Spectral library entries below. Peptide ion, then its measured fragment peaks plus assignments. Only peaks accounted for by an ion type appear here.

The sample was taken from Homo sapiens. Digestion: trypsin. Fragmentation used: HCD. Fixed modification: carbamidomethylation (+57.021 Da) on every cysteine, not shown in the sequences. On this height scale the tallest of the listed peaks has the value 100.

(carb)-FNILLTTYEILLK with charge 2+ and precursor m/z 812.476
120.081(21) [imm F]
147.113(14) [y1]
163.087(11) [a1]
191.082(26) [b1]
260.197(12) [y2]
305.124(100) [b2]
373.281(13) [y3]
390.213(31) [a3]
418.208(93) [b3]
486.366(9) [y4]
531.293(36) [b4]
778.472(12) [y6]
879.516(13) [y7]
980.564(46) [y8]
1093.652(57) [y9]
1206.738(49) [y10]
Confidence in the match: 0.90

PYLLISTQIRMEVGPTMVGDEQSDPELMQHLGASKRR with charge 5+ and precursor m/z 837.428
173.056(5) [int(GD)]
233.129(21) [a2]
238.119(11) [int(GPT-H2O)]
240.098(6) [int(EQ-H2O)]
245.077(5) [int(DE)]
256.129(5) [int(GPT)]
258.109(4) [int(EQ)]
261.124(29) [b2]
272.125(5) [int(VGD)]
302.098(7) [int(GDE)]
374.208(29) [b3]
401.169(6) [int(VGDE)]
430.159(4) [int(GDEQ)]
459.297(8) [a4]
486.239(6) [int(PTMVG)]
487.293(24) [b4]
508.281(9) [y13^3]
572.381(4) [a5]
593.352(4) [b10^2]
600.377(20) [b5]
648.872(6) [y11^2]
687.413(5) [b6]
718.685(5) [y19^3]
719.018(7) [y19^3 iso1]
723.394(11) [b12^2]
751.708(5) [y20^3]
761.918(100) [y13^2]
772.930(14) [b13^2]
801.440(8) [b14^2]
819.433(18) [y14^2]
862.948(47) [y15^2]
891.485(28) [b16-H2O^2]
900.490(27) [b16^2]
916.522(6) [b8]
918.469(11) [y16-NH3^2]
926.977(24) [y16^2]
957.008(8) [b17-H2O^2]
957.508(11) [b17-NH3^2]
966.008(7) [b17^2]
982.497(6) [y17-H2O^2]
991.496(10) [y17^2]
1015.541(4) [b18^2]
1029.607(6) [b9]
1049.013(12) [y18^2]
1068.517(8) [y19-H2O^2]
1069.013(11) [y19-NH3^2]
1077.523(50) [y19^2]
1127.049(10) [y20^2]
1185.698(3) [b10]
1445.776(4) [b12]
1544.854(8) [b13]
1601.870(3) [b14]
Confidence in the match: 0.99

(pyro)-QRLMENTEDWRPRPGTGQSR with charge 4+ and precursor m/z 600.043
112.088(2) [imm R-NH3]
158.093(2) [y1-NH3]
159.092(3) [imm W]
175.119(5) [y1]
240.146(2) [a2]
251.114(2) [b2-NH3]
268.141(8) [b2]
343.188(3) [int(WR)]
351.680(2) [y7^2]
364.199(5) [b3-NH3]
381.224(3) [b3]
433.235(100) [y11^3]
447.232(4) [y4]
471.577(4) [y12^3]
478.258(17) [y9^2]
512.267(7) [b4]
547.797(4) [y10-NH3^2]
586.288(5) [y15^3]
595.792(3) [prec-NH3^4]
596.037(3) [prec-NH3^4 iso1]
605.301(2) [y6]
623.304(2) [b5-H2O]
629.302(4) [y16^3]
640.836(10) [y11-NH3^2]
649.350(3) [y11^2]
672.983(5) [y17^3]
698.348(6) [y12-NH3^2]
702.354(10) [y7]
710.678(6) [y18^3]
755.349(5) [b6]
762.869(2) [y13-NH3^2]
763.371(3) [y13-NH3^2 iso1]
856.402(2) [b7]
957.441(2) [a8]
985.445(4) [b8]
1083.446(2) [b9-NH3]
1100.470(40) [b9]
Confidence in the match: 0.99

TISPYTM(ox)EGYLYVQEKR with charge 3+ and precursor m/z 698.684
136.077(22) [imm Y]
157.098(6) [int(SP-CO)]
175.120(4) [y1]
185.092(4) [int(SP)]
187.145(100) [a2]
215.141(34) [b2]
302.174(5) [b3]
303.214(5) [y2]
560.316(14) [y4]
598.296(15) [y14^3]
659.392(18) [y5]
766.877(17) [y12^2]
816.413(13) [y13-CH4SO^2]
822.455(33) [y6]
848.411(15) [y13^2]
864.936(6) [y14-CH4SO^2]
865.441(12) [y14-CH4SO^2 iso1]
888.439(4) [y14-NH3^2]
896.939(23) [y14^2]
935.536(15) [y7]
940.452(45) [y15^2]
1155.629(15) [y9]
1284.654(12) [y10]
Confidence in the match: 0.99